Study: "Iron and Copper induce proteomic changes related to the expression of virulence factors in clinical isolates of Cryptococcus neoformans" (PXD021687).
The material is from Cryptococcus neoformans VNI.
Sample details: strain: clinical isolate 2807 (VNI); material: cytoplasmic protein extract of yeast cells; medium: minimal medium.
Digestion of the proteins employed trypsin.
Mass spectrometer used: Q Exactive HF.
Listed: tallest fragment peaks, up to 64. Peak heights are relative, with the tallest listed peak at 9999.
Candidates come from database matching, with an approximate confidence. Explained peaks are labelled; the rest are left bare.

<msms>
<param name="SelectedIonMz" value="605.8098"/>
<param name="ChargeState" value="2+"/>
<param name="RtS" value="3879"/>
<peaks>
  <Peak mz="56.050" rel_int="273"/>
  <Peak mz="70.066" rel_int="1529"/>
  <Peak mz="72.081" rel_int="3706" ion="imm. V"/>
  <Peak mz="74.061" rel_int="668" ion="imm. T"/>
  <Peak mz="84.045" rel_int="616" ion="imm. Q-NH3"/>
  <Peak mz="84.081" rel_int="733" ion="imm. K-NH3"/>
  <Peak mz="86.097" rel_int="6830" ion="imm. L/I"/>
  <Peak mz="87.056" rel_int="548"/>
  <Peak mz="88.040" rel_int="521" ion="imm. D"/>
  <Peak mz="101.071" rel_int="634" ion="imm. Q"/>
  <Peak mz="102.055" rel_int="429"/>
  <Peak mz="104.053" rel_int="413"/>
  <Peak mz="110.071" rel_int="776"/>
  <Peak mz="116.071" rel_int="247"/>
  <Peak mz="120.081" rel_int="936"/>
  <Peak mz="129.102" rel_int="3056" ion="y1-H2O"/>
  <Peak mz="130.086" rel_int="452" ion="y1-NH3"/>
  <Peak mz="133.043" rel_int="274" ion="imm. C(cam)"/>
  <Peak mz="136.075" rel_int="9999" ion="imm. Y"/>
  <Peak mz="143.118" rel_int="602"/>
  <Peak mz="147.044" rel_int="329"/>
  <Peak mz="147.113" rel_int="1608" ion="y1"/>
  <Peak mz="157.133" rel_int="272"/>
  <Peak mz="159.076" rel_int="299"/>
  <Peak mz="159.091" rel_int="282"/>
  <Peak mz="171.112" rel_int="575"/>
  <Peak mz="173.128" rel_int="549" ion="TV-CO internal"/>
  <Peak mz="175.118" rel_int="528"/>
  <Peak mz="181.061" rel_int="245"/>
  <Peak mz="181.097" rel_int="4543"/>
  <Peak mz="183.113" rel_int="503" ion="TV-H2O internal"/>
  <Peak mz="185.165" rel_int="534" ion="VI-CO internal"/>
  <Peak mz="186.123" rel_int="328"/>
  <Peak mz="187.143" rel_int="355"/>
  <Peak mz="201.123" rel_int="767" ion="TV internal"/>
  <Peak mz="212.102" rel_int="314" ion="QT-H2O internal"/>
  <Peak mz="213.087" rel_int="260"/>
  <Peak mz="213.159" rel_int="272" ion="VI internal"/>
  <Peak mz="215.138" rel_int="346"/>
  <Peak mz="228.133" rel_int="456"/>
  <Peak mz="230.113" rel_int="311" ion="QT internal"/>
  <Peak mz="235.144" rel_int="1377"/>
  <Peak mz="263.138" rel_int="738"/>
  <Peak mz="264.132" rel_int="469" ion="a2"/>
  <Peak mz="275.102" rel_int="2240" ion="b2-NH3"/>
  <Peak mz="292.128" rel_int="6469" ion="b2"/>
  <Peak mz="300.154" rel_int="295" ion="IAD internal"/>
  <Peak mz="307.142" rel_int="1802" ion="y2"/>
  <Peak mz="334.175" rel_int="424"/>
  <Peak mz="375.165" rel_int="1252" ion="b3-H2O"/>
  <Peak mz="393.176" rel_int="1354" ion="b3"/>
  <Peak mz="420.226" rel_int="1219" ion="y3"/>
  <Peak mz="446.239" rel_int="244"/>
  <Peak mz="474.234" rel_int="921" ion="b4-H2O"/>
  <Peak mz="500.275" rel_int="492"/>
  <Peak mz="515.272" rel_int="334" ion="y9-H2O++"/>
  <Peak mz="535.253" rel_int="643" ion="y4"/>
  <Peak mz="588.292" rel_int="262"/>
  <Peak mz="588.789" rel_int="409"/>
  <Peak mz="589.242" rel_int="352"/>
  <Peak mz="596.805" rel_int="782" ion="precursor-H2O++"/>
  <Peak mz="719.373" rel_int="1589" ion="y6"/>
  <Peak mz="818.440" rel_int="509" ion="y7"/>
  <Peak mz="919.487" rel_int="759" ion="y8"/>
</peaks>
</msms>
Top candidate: YQTVIADIC(+57.02)K (very high)
Elemental formula: C53H87N13O17S; Calculated monoisotopic mass: 1209.6064 Da; Explained intensity: 74%; Bond coverage: 7 of 9; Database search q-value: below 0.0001; Measured neutral mass: 1209.605 Da; Residues the ladder does not order: Y1-Q2, I5-A6